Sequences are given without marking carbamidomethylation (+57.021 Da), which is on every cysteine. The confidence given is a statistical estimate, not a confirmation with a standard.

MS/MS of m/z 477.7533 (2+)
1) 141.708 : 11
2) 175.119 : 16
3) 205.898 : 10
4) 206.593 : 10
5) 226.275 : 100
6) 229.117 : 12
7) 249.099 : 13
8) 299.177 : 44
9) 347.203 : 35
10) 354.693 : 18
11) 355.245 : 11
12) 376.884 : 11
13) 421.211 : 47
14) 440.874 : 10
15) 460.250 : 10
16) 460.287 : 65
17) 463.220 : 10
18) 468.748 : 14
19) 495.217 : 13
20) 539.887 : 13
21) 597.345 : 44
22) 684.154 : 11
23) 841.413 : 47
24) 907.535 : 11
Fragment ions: y1 +R at 175.119, y3 +AT at 347.203, y4 +L at 460.287, y5 +H at 597.345, y5++ at 299.177, y7 +N(deam)E at 841.413, y7++ at 421.211, b2 +LN(deam) at 229.117, b4 +EH at 495.217, y6-H2O++ at 354.693, p-H2O++ at 468.748
Leading candidate: LN(deam)EHLATR
How sure: 99%
Modifications: deamidation on N2
Molecular formula: C40H67N13O14
Calculated mass: 953.4930 Da
Error: -1.0 ppm
Matched intensity: 61%
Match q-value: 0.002
Protein match: tRNA-binding domain-containing protein (CHLRE_03g145967v5, A0A2K3DVD7)
Organism: Chlamydomonas reinhardtii
Order not shown by the fragments: A6-T7

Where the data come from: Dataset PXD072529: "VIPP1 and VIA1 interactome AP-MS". Species listed for the study: Synechocystis sp. PCC 6803 and Chlamydomonas reinhardtii. Conditions of this sample: extract: co-immunoprecipitation eluate, in-gel trypsin digest. Proteolysis: trypsin. The fragments were produced by HCD.